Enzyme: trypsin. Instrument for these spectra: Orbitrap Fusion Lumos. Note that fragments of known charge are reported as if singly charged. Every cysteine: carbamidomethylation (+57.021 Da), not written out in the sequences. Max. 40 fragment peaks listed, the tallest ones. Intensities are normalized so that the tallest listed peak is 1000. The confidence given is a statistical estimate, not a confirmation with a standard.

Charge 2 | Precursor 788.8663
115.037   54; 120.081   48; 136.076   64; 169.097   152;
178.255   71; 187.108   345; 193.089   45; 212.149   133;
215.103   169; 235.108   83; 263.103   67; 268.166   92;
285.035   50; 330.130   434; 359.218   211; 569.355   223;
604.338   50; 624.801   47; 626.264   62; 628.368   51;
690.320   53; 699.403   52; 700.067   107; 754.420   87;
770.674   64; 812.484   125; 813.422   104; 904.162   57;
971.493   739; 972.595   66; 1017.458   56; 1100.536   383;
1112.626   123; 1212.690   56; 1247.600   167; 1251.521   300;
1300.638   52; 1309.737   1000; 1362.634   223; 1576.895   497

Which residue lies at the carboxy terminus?
The residue is lysine (K).

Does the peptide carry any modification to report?
Yes, specifically a heavy SILAC label on K14.

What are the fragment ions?
y2 +GK[Label:13C(6)15N(2)] = 212.149, y3 +F = 359.218, y5 +PI = 569.355, y7 +DE = 813.422, y9 +GT = 971.493, y10 +E = 1100.536, y11 +F = 1247.600, y12 +D = 1362.634, b2 +DV = 215.103, b3 +D = 330.130, a2 = 187.108, internal DF-CO = 235.108, internal DF = 263.103, imm. F = 120.081

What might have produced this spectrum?
1) DVDFEGTDEPIFGK[Label:13C(6)15N(2)] | 99%

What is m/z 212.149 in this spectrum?
That's y2 at m/z 212.149, in other words the last 2 residues (GK), charge 1+.

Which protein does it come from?
Exosome RNA helicase MTR4 (MTREX, P42285), residues 65 to 78.

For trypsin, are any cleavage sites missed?
No missed sites.